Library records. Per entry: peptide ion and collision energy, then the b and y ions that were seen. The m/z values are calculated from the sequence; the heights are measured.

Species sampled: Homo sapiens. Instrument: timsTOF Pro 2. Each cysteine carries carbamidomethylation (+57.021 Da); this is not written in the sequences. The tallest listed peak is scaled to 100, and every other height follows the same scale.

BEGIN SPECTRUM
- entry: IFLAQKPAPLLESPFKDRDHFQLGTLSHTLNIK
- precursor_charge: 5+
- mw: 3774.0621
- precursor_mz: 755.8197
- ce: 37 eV
# Ion m/z|int [%]|Annotation
1026.586|100|b18++
662.883|91|y12++
445.281|78|b4+
925.547|72|y8+
862.460|64|y15++
406.735|57|y7++
869.524|52|b8+
588.372|51|y5+
1026.594|48|y9+
1227.648|45|y21++
725.430|45|y6+
940.510|45|y16++
1192.745|45|b11+
753.440|41|b14++
1135.606|41|y19++
812.462|35|y7+
1084.099|33|b19++
701.434|32|b6+
1079.661|31|b10+
1083.616|26|y10+
804.946|23|y14++
END SPECTRUM

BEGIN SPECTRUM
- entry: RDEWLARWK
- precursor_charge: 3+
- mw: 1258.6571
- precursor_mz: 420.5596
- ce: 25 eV
# Ion m/z|int [%]|Annotation
587.257|100|b4+
489.293|85|y3+
464.243|80|b7++
557.283|78|b8++
560.330|71|y4+
401.178|62|b3+
927.480|54|b7+
700.341|44|b5+
771.378|44|b6+
673.414|35|y5+
272.135|34|b2+
859.494|28|y6+
END SPECTRUM

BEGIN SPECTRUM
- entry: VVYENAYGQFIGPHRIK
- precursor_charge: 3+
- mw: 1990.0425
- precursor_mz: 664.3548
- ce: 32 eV
# Ion m/z|int [%]|Annotation
896.960|100|y15++
815.428|47|y14++
658.367|39|y11++
750.907|29|y13++
693.886|24|y12++
576.835|23|y10++
946.494|22|y16++
967.584|21|y8+
707.431|19|y6+
354.219|16|y6++
605.293|14|b5+
650.410|14|y5+
1095.642|12|y9+
788.383|11|b14++
410.761|10|y7++
553.357|10|y4+
416.298|9|y3+
491.250|9|b4+
1171.542|9|b10+
362.207|9|b3+
1152.664|9|y10+
839.393|7|b7+
1386.764|6|y12+
1024.473|6|b9+
1500.807|6|y13+
820.515|5|y7+
676.330|5|b6+
896.415|4|b8+
1315.727|1|y11+
END SPECTRUM

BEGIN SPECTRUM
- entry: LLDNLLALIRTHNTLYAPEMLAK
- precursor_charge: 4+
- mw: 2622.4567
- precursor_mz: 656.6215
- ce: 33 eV
# Ion m/z|int [%]|Annotation
879.472|100|y15++
688.370|89|y6+
851.504|84|b15++
694.356|70|y12++
971.533|61|y17++
922.470|57|y8+
933.036|53|b16++
1028.075|52|y18++
331.234|44|y3+
1084.617|38|y19++
759.407|34|y7+
569.329|29|b5+
1136.602|28|y10+
456.245|21|b4+
794.962|12|b14++
1035.554|11|y9+
END SPECTRUM

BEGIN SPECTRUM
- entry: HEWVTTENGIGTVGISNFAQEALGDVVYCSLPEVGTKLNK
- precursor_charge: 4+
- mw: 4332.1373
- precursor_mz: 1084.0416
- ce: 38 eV
# Ion m/z|int [%]|Annotation
712.844|100|b13++
1171.556|94|b22++
442.201|91|b7++
493.287|91|y9++
1071.516|85|b20++
797.897|81|b15++
593.346|74|y11++
1032.046|66|y19++
552.257|59|b4+
1455.239|52|y27++
741.355|49|b14++
1256.609|45|b24++
653.304|43|b5+
997.437|41|b8+
1054.459|41|b9+
971.968|35|b18++
1228.098|31|b23++
883.394|29|b7+
END SPECTRUM

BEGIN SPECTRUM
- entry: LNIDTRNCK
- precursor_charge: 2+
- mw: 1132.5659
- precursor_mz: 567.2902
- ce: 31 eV
# Ion m/z|int [%]|Annotation
678.335|100|y5+
906.446|90|y7+
1020.489|76|y8+
577.287|74|y4+
793.362|73|y6+
END SPECTRUM

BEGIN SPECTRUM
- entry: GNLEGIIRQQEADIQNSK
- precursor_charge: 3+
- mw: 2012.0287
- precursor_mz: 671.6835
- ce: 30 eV
# Ion m/z|int [%]|Annotation
800.426|100|y14++
655.347|70|b12++
890.453|63|b16++
516.751|62|y9++
619.828|62|b11++
771.915|62|y13++
933.969|58|b17++
285.156|53|b3+
414.198|52|b4+
589.330|50|y5+
584.304|50|b6+
864.947|48|y15++
853.489|43|b8+
712.860|42|b13++
921.489|42|y16++
658.831|41|y11++
715.373|41|y12++
476.246|38|y4+
704.357|37|y6+
775.394|26|y7+
904.437|11|y8+
END SPECTRUM

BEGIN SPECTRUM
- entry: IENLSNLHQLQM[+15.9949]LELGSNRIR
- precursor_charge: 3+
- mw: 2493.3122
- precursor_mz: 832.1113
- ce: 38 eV
# Ion m/z|int [%]|Annotation
912.499|100|y15++
357.177|93|b3+
969.521|91|y16++
723.398|82|y12++
666.856|81|y11++
1069.579|78|y18++
1191.121|76|y20++
408.246|73|y7++
470.261|73|b4+
1160.608|71|b20++
671.336|70|b6+
243.134|65|b2+
557.293|65|b5+
645.844|62|b11++
1437.715|60|b12+
775.903|60|b13++
1013.037|53|y17++
461.243|47|b8++
1445.789|47|y12+
1204.647|42|y10+
END SPECTRUM

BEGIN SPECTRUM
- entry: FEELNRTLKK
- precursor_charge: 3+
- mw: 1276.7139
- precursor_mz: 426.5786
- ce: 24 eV
# Ion m/z|int [%]|Annotation
565.830|100|y9++
501.309|63|y8++
380.245|31|y6++
436.787|21|y7++
277.118|18|b2+
388.292|18|y3+
323.224|16|y5++
759.484|15|y6+
275.208|13|y2+
1001.610|12|y8+
645.441|11|y5+
872.568|11|y7+
1003.521|10|b8+
END SPECTRUM

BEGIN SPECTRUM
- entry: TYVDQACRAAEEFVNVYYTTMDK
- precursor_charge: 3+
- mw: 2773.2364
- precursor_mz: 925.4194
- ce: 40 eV
# Ion m/z|int [%]|Annotation
567.760|100|y9++
921.402|94|y7+
568.761|84|b10++
1008.960|74|b17++
697.804|72|b12++
1084.493|71|y18++
678.309|66|b6+
633.283|65|b11++
595.276|62|y5+
262.140|61|y2+
1048.974|61|y17++
494.228|59|y4+
820.872|58|b14++
1206.036|57|y20++
877.894|55|b15++
1380.650|54|y11+
265.118|52|b2+
758.339|51|y6+
771.338|48|b13++
1134.514|46|y9+
994.441|46|b8+
1255.570|45|y21++
1065.478|44|b9+
1541.669|43|b13+
1090.491|41|b18++
927.428|39|b16++
1394.600|39|b12+
1141.015|38|b19++
1148.522|36|y19++
1020.471|33|y8+
1233.582|20|y10+
1136.515|18|b10+
364.187|18|b3+
607.272|5|b5+
END SPECTRUM

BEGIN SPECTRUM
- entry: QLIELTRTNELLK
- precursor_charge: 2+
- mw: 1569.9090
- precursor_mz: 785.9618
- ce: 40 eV
# Ion m/z|int [%]|Annotation
484.277|100|b4+
1198.643|87|b10+
355.234|78|b3+
1311.727|67|b11+
974.563|64|y8+
373.281|53|y3+
955.557|36|b8+
873.515|35|y7+
END SPECTRUM

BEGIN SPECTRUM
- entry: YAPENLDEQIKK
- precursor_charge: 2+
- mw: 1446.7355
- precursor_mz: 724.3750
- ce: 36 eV
# Ion m/z|int [%]|Annotation
275.208|100|y2+
987.547|72|y8+
873.504|71|y7+
388.292|50|y3+
575.246|46|b5+
1213.642|46|y10+
645.393|45|y5+
1284.679|43|y11+
688.330|37|b6+
1116.589|30|y9+
803.357|28|b7+
760.420|26|y6+
1301.637|25|b11+
1060.458|21|b9+
END SPECTRUM

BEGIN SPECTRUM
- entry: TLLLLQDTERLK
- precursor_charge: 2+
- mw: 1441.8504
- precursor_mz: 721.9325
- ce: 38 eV
# Ion m/z|int [%]|Annotation
554.391|100|b5+
682.450|80|b6+
1296.752|79|b11+
646.388|75|y5+
328.223|74|b3+
889.474|74|y7+
1002.558|73|y8+
761.415|59|y6+
416.298|57|y3+
441.307|51|b4+
1115.642|50|y9+
260.197|49|y2+
1228.726|42|y10+
545.341|41|y4+
797.477|40|b7+
1183.668|35|b10+
END SPECTRUM